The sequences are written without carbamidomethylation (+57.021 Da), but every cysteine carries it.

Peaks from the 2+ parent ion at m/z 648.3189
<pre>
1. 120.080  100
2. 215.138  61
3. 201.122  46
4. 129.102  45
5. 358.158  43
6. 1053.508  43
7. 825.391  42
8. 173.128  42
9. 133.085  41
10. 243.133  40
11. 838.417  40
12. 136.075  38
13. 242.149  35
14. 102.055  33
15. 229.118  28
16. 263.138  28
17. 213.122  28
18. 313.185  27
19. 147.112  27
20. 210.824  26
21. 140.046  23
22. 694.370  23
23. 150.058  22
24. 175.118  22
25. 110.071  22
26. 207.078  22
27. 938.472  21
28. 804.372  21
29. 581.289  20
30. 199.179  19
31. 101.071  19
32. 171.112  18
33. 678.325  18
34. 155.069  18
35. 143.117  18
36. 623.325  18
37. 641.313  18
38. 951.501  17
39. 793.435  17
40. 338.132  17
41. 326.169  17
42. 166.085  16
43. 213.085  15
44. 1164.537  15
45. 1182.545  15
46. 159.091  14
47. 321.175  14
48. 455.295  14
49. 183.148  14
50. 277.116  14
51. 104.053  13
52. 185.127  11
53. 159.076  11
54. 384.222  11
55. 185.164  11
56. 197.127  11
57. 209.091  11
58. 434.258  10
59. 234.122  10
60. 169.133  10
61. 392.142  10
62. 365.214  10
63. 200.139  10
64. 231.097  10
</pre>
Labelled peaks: y1 at 147.112 | y3 at 321.175 | y4 at 434.258 | y6 at 678.325 | y7 at 825.391 | y8 at 938.472 | y9 at 1053.508 | y10 at 1182.545 | b2 at 243.133 | b3 at 358.158 | y1-H2O at 129.102 | y10-H2O at 1164.537 | a2 at 215.138 | FED internal at 392.142 | Imm-E at 102.055 | Imm-F at 120.080
Rank 1: IEDIFEDLSSK
Certainty: secure
PTMs: none
Molecular formula: C57H90N12O22
Monoisotopic mass: 1294.6293 Da
Precursor error: -4.6 ppm
Intensity explained: 36%
Protein: Rab9 effector protein with kelch motifs-like (LOC116308229, A0A6P8J9M3)
Position in protein: 392-402
Stretches of unproven order: E6-D7

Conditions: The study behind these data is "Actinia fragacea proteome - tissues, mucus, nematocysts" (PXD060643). Sample species: Actinia fragacea. The sample: extract: SDT buffer protein extract, trypsin digest. Enzymatic digestion was performed using trypsin. Instrument used: Q Exactive HF. Fragmentation used: HCD.